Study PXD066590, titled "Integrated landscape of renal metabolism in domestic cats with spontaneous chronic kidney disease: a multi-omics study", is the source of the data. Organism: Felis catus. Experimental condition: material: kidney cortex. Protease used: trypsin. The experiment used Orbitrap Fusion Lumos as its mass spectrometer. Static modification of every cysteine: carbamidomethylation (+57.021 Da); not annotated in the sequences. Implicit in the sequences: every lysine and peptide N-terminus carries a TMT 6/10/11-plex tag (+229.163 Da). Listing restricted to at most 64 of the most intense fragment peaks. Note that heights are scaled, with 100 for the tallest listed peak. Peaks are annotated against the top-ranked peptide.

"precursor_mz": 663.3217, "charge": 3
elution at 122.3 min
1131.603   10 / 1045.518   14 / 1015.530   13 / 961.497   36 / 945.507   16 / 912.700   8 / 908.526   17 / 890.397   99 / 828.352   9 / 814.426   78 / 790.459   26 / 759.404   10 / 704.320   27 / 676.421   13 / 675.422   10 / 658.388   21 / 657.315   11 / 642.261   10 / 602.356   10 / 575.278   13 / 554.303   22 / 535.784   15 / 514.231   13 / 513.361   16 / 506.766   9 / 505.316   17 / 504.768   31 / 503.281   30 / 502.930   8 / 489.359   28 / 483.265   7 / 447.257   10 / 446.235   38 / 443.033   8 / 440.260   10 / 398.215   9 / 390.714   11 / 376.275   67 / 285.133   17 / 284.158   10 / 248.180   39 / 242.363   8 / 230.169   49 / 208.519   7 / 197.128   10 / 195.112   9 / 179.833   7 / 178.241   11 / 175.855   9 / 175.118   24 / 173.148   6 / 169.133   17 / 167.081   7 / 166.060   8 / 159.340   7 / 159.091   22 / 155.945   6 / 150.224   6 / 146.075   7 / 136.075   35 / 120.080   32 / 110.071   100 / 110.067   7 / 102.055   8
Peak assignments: 175.118 [y1 +R] | 446.235 [y4 +PSS] | 575.278 [y5 +E] | 704.320 [y6 +E] | 890.397 [y7 +W] | 514.231 [y8++ +H] | 503.281 [b2 +SW] | 814.426 [b5 +PVD] | 961.497 [b6 +F] | 657.315 [prec-H2O+++] | 169.133 [int. PV-CO] | 197.128 [int. PV] | 285.133 [int. FH] | 102.055 [imm. E] | 110.071 [imm. H] | 120.080 [imm. F] | 159.091 [imm. W] | 230.169 [tag ion]
Top hit: SWPVDFHWEEPSSR
Probability: 0.99
Elemental formula: C89[13C]4H127N22[15N]O26
Mass error: +0.3 ppm
Explained intensity: 49%
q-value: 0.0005
Protein match: Phosphatidylserine lipase ABHD16A (ABHD16A, A0ABI7ZHX2)